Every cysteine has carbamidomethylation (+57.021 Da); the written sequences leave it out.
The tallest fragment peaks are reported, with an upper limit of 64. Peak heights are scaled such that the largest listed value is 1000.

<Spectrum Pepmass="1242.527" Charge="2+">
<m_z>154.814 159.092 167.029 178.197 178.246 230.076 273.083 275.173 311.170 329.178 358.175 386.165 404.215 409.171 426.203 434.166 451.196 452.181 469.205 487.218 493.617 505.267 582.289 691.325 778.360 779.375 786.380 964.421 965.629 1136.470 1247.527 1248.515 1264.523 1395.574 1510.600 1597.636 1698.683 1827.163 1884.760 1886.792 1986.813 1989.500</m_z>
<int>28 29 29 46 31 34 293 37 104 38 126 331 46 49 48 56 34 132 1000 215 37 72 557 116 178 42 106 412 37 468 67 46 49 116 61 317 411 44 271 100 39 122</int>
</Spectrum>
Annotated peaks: 275.173 y2+, 404.215 y3+, 505.267 y4+, 691.325 y6+, 778.360 y7+, 964.421 y9+, 1136.470 y11+, 1264.523 y12+, 1395.574 y13+, 1510.600 y14+, 1597.636 y15+, 1698.683 y16+, 1884.760 y17+, 273.083 b2+, 386.165 b3+, 487.218 b4+, 786.380 b6+, 1247.527 y12-NH3+, 469.205 b4-H2O+, 582.289 b5-H2O+, 358.175 a3+, 230.076 internal GDG, 159.092 immonium W
Possible sequences:
- [Carbamyl]-DNLTLWTSDMQGDGESGETEQK (85%)
Formula: C100H154N28O44S
Explained intensity: 83%
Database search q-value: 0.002
Stretches of unproven order: D1-N2, G12-D13, G14-E15, G17-E18, Q21-K22

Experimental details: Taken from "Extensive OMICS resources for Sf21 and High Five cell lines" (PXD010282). Species listed for the study: Spodoptera frugiperda and Trichoplusia ni. Digestion of the proteins employed trypsin. Note that fragments of known charge are reported as if singly charged.